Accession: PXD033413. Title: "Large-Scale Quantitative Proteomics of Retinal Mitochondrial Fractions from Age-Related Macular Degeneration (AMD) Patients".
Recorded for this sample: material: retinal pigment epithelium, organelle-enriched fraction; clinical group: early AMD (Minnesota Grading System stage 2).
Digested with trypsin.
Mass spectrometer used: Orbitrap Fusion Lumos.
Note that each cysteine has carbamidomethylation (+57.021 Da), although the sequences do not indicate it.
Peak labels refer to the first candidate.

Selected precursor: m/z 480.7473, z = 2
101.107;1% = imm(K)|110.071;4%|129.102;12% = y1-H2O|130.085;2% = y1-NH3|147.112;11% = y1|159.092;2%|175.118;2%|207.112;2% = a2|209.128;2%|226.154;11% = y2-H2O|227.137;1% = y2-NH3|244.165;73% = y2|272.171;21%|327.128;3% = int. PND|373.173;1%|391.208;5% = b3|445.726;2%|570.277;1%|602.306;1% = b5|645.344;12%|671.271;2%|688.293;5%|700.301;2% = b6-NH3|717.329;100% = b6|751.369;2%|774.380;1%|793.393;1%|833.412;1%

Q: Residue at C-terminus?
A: It is lysine (K).

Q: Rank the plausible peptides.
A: SFRPNDPK, 98%

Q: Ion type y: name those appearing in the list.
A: y1 and y2.

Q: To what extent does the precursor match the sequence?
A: Expected m/z 480.7485; deviation -2.5 ppm.

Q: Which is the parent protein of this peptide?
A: Sodium/potassium-transporting ATPase subunit beta-1 (ATP1B1, P05026), residues 89 to 96.

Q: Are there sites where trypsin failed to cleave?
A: Zero missed sites.